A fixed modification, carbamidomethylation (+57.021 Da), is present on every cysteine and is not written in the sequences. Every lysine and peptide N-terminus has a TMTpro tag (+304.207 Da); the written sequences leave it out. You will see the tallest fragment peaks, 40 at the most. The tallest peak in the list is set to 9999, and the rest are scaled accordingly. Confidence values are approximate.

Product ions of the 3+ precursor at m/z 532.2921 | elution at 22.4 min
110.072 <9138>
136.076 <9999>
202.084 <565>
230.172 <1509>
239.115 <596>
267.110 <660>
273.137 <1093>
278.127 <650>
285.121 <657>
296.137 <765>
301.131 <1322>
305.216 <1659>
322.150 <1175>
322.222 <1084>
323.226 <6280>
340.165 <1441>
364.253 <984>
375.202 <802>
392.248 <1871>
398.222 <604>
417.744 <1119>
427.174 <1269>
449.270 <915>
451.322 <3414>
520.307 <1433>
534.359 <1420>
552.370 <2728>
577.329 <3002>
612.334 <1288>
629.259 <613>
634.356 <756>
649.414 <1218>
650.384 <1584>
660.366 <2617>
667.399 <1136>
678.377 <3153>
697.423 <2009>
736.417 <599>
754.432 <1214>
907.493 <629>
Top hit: SQGTYSDTK
Posterior probability: 0.99
Formula: C56[13C]14H113N13[15N]4O24; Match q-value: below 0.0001; Protein: Microtubule-associated protein 2 (Map2, P20357); Residues: 63-71; Protein's organism: Mus musculus; Observed mass: 1593.854 Da; Order not shown by the fragments: none
Fragment ions: imm. Y 136.076; cleaved tag 305.216; a1 364.253; b1 392.248; y1 451.322; b2 520.307; y2-H2O 534.359; y2 552.370; b3 577.329; a4 650.384; b4-H2O 660.366; y3 667.399; b4 678.377; y4-H2O 736.417; y4 754.432

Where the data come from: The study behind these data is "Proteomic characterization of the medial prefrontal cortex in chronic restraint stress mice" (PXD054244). Sample origin: Mus musculus. Sample conditions: material: medial prefrontal cortex. The proteins were cleaved with trypsin. Data were collected on Orbitrap Fusion Lumos.